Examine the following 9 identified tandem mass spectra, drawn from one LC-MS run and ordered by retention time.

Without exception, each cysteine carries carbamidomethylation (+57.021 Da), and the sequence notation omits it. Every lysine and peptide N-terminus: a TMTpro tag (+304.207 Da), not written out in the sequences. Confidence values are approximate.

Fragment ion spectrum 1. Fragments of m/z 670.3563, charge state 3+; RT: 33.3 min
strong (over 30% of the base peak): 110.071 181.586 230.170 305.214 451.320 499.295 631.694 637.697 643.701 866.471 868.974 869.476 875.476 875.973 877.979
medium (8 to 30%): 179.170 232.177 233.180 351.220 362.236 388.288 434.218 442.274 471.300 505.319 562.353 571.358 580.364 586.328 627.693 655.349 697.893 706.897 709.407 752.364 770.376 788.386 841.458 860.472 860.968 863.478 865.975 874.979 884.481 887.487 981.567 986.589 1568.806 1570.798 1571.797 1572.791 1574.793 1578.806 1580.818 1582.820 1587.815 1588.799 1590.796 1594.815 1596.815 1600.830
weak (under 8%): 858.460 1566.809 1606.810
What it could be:
* GHSS[Phospho]DKEEK [95%]
Labelled peaks: immonium H 110.071, intact tag 305.214, b(1)+ 362.236, y(1)+ 451.320, a(2)+ 471.300, b(2)+ 499.295, y(2)-H2O+ 562.353, y(4)++ 571.358, y(2)+ 580.364, b(3)+ 586.328, p-H3PO4+++ 637.697, b(4)-H3PO4+ 655.349, y(7)-H3PO4++ 706.897, y(3)+ 709.407, b(5)-H3PO4+ 770.376

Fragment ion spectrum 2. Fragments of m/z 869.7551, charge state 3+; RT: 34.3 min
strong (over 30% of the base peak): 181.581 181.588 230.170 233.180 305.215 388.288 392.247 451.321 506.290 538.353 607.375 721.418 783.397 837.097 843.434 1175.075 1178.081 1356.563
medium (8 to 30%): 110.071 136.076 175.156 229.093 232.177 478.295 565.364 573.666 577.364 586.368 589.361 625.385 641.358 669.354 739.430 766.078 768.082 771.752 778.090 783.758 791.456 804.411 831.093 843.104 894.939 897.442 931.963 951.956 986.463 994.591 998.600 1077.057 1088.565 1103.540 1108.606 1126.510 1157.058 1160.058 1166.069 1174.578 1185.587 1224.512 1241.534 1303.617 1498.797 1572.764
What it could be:
* SNYNNNDDDKNS[Phospho]SK [95%]
Labelled peaks: immonium Y 136.076, intact tag 305.215, b(1)+ 392.247, y(1)+ 451.321, a(2)+ 478.295, b(2)+ 506.290, y(2)+ 538.353, y(5)-H3PO4++ 577.364, y(3)-H3PO4+ 607.375, a(3)+ 641.358, b(3)+ 669.354, y(4)-H3PO4+ 721.418, b(4)+ 783.397, p-H3PO4+++ 837.097, b(10)++ 894.939, b(5)+ 897.442, b(11)++ 951.956, b(12)-H3PO4++ 986.463, b(7)+ 1126.510, b(8)-NH3+ 1224.512, b(8)+ 1241.534, b(9)+ 1356.563, y(8)-H3PO4+ 1498.797

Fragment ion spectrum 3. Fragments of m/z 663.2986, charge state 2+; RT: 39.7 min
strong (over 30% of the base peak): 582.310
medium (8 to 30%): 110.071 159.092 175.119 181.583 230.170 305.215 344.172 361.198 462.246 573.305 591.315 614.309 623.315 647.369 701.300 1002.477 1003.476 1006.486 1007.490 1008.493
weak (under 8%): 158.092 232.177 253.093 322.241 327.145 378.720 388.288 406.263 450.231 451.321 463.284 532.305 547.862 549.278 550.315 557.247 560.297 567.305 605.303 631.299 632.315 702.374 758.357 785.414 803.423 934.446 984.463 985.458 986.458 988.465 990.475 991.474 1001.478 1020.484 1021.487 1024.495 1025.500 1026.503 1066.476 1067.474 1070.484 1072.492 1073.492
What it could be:
* TGS[Phospho]M[Oxidation]STWR [85%]
* TGSM[Oxidation]S[Phospho]TWR [10%]
Localization is not certain.
Labelled peaks (first sequence): y(1)-NH3+ 158.092, immonium W 159.092, y(1)+ 175.119, intact tag 305.215, y(2)-NH3+ 344.172, y(2)+ 361.198, b(1)+ 406.263, y(3)+ 462.246, b(2)+ 463.284, b(3)-H3PO4+ 532.305, y(4)+ 549.278, p-H3PO4++ 614.309, p-CH4SO++ 631.299, y(5)-CH4SO+ 632.315

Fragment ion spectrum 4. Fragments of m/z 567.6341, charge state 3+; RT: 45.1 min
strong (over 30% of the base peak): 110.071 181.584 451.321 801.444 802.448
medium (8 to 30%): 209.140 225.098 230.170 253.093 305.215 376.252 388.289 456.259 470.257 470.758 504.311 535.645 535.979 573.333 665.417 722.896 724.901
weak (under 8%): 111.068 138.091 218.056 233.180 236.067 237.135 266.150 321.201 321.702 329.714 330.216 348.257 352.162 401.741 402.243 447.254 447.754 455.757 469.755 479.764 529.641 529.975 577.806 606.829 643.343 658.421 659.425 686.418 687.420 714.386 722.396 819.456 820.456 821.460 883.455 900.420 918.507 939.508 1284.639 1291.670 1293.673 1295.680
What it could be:
* AQS[Phospho]IDHVDK [99%]
Labelled peaks: immonium H 110.071, intact tag 305.215, a(1)+ 348.257, int(DHV) 352.162, b(1)+ 376.252, y(4)++ 401.741, y(1)+ 451.321, b(6)-H3PO4++ 469.755, b(2)+ 504.311, b(3)-H3PO4+ 573.333, y(3)+ 665.417, b(4)-H3PO4+ 686.418, b(5)-H3PO4+ 801.444

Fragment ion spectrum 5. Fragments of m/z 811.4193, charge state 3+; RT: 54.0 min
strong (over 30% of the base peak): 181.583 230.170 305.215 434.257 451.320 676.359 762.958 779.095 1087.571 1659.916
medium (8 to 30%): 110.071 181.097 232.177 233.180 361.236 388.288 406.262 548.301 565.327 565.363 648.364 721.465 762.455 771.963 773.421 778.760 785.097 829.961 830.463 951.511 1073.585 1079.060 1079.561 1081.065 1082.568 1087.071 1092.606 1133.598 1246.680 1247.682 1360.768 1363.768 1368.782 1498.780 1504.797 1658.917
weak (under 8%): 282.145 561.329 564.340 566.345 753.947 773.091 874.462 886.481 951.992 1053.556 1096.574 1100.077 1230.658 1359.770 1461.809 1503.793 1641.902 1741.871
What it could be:
* ENQPTTLLS[Phospho]NNDRNK [98%]
Labelled peaks: intact tag 305.215, y(3)++ 361.236, a(1)+ 406.262, b(1)+ 434.257, y(1)+ 451.320, b(2)+ 548.301, y(2)+ 565.363, a(3)+ 648.364, b(3)+ 676.359, y(3)+ 721.465, p-H3PO4+++ 778.760, y(12)-H3PO4++ 829.961, b(5)+ 874.462, y(7)-H3PO4+ 1133.598, y(8)-H3PO4+ 1246.680, y(8)-H3PO4+ iso1 1247.682, y(9)-H3PO4+ 1359.770, b(11)-H3PO4+ 1498.780, y(12)-H3PO4+ 1658.917

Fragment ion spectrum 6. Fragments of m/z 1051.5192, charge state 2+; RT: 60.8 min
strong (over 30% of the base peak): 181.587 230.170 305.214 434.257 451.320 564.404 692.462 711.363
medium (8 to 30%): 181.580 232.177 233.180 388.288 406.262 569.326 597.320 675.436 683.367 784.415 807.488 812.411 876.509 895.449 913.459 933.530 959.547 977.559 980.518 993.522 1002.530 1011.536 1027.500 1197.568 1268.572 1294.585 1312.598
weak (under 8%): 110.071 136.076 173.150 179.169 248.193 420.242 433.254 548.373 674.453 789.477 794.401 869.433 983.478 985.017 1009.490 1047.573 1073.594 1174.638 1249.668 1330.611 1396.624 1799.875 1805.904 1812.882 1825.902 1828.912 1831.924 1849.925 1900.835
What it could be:
* EYNTTNTS[Phospho]DQLK [95%]
Labelled peaks: immonium Y 136.076, intact tag 305.214, a(1)+ 406.262, b(1)+ 434.257, y(1)+ 451.320, y(2)+ 564.404, a(2)+ 569.326, b(2)+ 597.320, y(3)-H2O+ 674.453, y(3)-NH3+ 675.436, a(3)+ 683.367, y(3)+ 692.462, b(3)+ 711.363, a(4)+ 784.415, y(4)-H2O+ 789.477, b(4)-H2O+ 794.401, y(4)+ 807.488, b(4)+ 812.411, y(5)-H3PO4+ 876.509, b(5)-H2O+ 895.449, b(5)+ 913.459, y(6)-H3PO4+ 977.559, p-H3PO4++ 1002.530, b(6)-H2O+ 1009.490, b(6)+ 1027.500, b(8)-H3PO4+ 1197.568, b(9)-H3PO4+ 1312.598

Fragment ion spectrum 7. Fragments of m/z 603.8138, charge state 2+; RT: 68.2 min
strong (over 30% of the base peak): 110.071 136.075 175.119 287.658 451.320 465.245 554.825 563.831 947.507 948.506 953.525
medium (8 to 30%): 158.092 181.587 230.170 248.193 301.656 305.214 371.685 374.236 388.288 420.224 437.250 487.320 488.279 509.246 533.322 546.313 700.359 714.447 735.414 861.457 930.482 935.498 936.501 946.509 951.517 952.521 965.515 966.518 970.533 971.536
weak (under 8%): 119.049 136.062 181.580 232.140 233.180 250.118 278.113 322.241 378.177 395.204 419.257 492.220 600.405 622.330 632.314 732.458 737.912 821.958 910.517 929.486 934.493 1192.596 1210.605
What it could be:
* S[Phospho]LINYGR [99%]
Labelled peaks: immonium Y 136.075, y(1)-NH3+ 158.092, y(1)+ 175.119, y(2)+ 232.140, intact tag 305.214, y(3)-NH3+ 378.177, y(3)+ 395.204, b(2)-H3PO4+ 487.320, y(4)-NH3+ 492.220, y(4)+ 509.246, p-H3PO4++ 554.825, b(3)-H3PO4+ 600.405, y(5)+ 622.330, b(4)-H3PO4+ 714.447, y(6)+ 735.414

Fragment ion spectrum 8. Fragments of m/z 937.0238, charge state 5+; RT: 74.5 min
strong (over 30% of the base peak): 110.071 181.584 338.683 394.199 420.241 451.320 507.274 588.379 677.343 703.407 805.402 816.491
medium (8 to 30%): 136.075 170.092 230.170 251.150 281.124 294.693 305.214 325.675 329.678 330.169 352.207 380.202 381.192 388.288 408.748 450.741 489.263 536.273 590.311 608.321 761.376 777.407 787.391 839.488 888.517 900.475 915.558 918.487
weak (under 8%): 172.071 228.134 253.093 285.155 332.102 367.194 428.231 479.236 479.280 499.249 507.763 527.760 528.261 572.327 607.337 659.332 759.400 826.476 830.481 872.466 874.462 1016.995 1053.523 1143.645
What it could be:
* DSTS[Phospho]QLNGCDNTEDIHLNNHYTADQM[Oxidation]YNNVIDHK [90%]
Labelled peaks: immonium H 110.071, immonium Y 136.075, int(NG) 172.071, int(LN) 228.134, int(IH) 251.150, int(DH) 253.093, int(LNG) 285.155, y(2)++ 294.693, intact tag 305.214, int(NGC) 332.102, y(3)++ 352.207, y(4)++ 408.748, b(1)+ 420.241, y(1)+ 451.320, int(HLNN) 479.236, a(2)+ 479.280, b(2)-H2O+ 489.263, b(2)+ 507.274, y(7)++ 572.327, y(2)+ 588.379, b(3)-H2O+ 590.311, b(3)+ 608.321, b(4)-H3PO4+ 677.343, y(3)+ 703.407, b(5)-H3PO4+ 805.402, y(4)+ 816.491, y(5)+ 915.558, b(6)-H3PO4+ 918.487, y(7)+ 1143.645

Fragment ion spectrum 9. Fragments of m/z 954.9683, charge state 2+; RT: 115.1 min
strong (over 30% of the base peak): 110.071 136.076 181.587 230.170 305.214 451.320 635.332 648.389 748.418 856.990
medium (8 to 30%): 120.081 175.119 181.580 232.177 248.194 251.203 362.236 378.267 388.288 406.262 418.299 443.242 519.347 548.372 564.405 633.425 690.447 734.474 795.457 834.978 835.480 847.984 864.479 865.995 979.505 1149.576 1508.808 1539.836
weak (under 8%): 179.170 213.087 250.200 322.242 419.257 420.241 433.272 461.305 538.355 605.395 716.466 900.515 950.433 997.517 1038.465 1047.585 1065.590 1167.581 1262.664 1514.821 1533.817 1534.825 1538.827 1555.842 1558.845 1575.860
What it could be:
* TLEFS[Phospho]DTS[Phospho]LK [90%]
Labelled peaks: immonium F 120.081, intact tag 305.214, a(1)+ 378.267, b(1)+ 406.262, y(1)+ 451.320, b(2)+ 519.347, y(2)+ 564.405, y(3)-H3PO4+ 633.425, b(3)+ 648.389, y(4)-H3PO4+ 734.474, b(4)+ 795.457, b(5)-H3PO4+ 864.479, b(6)-H3PO4+ 979.505

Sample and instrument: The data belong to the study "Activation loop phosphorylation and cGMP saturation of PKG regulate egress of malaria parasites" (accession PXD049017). This one is from Plasmodium falciparum 3D7. The peptides come from proteins digested with trypsin. For these measurements the instrument was Orbitrap Eclipse and fragmentation was done by HCD.